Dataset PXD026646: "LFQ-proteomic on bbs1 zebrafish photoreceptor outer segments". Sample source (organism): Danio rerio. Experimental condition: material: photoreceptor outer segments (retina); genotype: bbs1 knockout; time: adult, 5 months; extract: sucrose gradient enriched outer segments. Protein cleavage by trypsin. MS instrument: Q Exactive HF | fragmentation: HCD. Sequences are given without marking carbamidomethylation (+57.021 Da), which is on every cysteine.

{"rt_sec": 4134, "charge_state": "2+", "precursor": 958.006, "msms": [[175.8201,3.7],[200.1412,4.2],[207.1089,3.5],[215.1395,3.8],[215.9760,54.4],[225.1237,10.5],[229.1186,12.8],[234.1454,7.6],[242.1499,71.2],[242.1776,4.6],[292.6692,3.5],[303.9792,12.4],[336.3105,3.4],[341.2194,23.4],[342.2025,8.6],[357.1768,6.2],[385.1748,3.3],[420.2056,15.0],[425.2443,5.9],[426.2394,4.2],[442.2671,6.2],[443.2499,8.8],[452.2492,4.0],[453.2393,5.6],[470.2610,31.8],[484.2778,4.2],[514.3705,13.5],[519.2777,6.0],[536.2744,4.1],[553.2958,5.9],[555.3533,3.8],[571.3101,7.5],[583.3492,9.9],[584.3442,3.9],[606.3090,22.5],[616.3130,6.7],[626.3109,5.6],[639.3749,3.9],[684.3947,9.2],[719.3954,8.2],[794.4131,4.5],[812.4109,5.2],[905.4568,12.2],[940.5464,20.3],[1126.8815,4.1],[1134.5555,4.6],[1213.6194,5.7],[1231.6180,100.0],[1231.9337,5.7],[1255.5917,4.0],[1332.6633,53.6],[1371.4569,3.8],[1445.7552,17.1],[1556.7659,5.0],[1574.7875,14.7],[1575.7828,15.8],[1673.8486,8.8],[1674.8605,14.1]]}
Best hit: LQVEITPTQGEISVGESK
Confidence: 99%
Mods: none; Calculated mass: 1913.9946 Da; Intensity explained: 74%; Cleavages seen: 12 of 17; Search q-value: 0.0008; Protein match: Neural cell adhesion molecule 1a isoform X1 (ncam1a, A0AB32TEP5); Location: 20-37; Protein's organism: Danio rerio; Neutral mass: 1913.997 Da; Specificity: one end was not made by the enzyme; Order not shown by the fragments: L1-Q2, T8-Q9, G10-E11, G15-E16, S17-K18
Ions assigned: 215.14 = IT internal, 225.12 = b2-NH3, 229.12 = VE internal, 234.15 = y2, 242.15 = b2, 341.22 = b3, 342.20 = VEI internal, 357.18 = QVE internal, 420.21 = y4, 442.27 = a4, 443.25 = VEIT internal, 452.25 = b4-H2O, 453.24 = y9(2+), 470.26 = b4, 519.28 = y5, 555.35 = a5, 583.35 = b5, 606.31 = y6, 616.31 = y12(2+), 626.31 = PTQGEI internal, 684.39 = b6, 719.40 = y7, 905.46 = y9, 1134.56 = y11, 1213.62 = y12-H2O, 1231.62 = y12, 1332.66 = y13, 1445.76 = y14, 1556.77 = y15-H2O, 1574.79 = y15, 1575.78 = y15 iso1, 1673.85 = y16, 1674.86 = y16 iso1